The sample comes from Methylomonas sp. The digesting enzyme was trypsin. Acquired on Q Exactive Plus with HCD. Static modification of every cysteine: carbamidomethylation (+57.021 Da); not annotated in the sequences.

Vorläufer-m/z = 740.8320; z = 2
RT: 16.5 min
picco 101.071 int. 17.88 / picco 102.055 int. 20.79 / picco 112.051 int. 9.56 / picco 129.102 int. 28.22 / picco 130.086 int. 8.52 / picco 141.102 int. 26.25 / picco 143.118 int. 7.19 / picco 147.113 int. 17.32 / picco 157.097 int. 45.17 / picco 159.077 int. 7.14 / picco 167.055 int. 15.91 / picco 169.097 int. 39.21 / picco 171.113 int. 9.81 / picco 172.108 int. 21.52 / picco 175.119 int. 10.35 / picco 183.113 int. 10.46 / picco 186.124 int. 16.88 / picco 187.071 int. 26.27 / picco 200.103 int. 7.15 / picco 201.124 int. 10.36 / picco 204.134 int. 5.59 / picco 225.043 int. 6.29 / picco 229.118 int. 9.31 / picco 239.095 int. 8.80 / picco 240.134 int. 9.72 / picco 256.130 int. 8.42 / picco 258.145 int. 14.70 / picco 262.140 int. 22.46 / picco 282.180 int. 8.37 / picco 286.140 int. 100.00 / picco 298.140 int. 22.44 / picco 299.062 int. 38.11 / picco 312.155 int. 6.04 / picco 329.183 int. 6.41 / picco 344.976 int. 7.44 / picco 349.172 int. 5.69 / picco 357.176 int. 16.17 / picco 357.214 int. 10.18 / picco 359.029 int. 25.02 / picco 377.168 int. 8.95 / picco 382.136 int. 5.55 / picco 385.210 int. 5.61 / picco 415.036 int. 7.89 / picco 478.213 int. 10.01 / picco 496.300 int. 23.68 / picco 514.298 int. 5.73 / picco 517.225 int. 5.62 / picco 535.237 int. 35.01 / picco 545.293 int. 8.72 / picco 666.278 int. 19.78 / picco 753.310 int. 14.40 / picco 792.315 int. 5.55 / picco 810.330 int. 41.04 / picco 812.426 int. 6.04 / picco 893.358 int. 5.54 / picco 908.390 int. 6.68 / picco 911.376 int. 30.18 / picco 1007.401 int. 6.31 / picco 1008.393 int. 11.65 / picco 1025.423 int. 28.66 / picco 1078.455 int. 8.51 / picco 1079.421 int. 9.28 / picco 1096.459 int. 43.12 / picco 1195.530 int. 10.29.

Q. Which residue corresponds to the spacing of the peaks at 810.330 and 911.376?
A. With a residue mass of 101.048, threonine (T) matches the gap of 101.046.

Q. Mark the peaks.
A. imm. E at 102.055, a2 at 129.102, y1-NH3 at 130.086, internal VA-CO at 143.118, y1 at 147.113, b2 at 157.097, internal TG at 159.077, internal VA at 171.113, internal GE at 187.071, internal EV-CO at 201.124, internal EV at 229.118, a3 at 258.145, y2 at 262.140, b3 at 286.140, internal GEVA at 357.176, a4 at 357.214, y3 at 377.168, b4 at 385.210, y4 at 478.213, y5-H2O at 517.225, y5 at 535.237, y6 at 666.278, y7 at 753.310, y8-H2O at 792.315, y8 at 810.330, y9 at 911.376, y10-NH3 at 1008.393, y10 at 1025.423, y11-H2O at 1078.455, y11 at 1096.459, y12 at 1195.530

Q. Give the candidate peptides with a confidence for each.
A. VGEVANTGSMGTDDK (0.99)

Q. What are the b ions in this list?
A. b2, b3 and b4.

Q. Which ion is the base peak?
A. Peak m/z 286.140 -> b3: the first 3 residues (VGE), charge 1+.

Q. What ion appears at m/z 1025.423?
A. mz=1025.423; ion=y10; description=the last 10 residues (NTGSMGTDDK), charge 1+

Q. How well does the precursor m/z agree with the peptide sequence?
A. The error is -1.1 ppm, given a calculated m/z of 740.8328.